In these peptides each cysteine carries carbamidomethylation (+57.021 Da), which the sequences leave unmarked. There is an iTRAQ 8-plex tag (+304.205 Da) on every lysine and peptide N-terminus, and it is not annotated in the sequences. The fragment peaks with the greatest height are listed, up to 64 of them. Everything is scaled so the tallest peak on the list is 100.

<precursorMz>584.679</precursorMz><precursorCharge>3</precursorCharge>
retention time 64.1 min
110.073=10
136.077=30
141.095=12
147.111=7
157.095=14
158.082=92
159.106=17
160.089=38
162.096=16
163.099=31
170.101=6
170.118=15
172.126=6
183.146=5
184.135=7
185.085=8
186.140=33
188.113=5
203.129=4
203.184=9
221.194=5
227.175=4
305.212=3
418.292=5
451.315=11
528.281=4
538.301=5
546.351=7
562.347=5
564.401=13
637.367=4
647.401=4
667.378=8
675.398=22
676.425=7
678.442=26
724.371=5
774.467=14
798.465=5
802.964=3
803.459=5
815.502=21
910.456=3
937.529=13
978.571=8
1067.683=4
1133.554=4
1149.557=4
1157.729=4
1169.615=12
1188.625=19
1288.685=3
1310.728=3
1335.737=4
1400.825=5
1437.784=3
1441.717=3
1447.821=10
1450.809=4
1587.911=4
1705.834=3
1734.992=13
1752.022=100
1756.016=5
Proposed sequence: IGAEVYHNLK
Confidence: 99%
Other possibilities: nothing close
Molecular formula: C66[13C]14H130N20[15N]2O21 | Matched intensity: 40% | Backbone bonds with an ion: 8 of 9 | Measured neutral mass: 1751.015 Da
Explained peaks: 110.073 imm H, 136.077 imm Y, 305.212 cleaved tag, 418.292 b1, 451.315 y1, 546.351 b3, 564.401 y2, 647.401 a4, 675.398 b4, 678.442 y3, 774.467 b5, 798.465 y4-NH3, 815.502 y4, 937.529 b6, 978.571 y5, 1188.625 b8, 1752.022 precursor

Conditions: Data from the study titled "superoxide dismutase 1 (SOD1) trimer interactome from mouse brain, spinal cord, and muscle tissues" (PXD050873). The sample derives from Mus musculus. enzyme=trypsin. Acquisition instrument: 5800 TOF/TOF.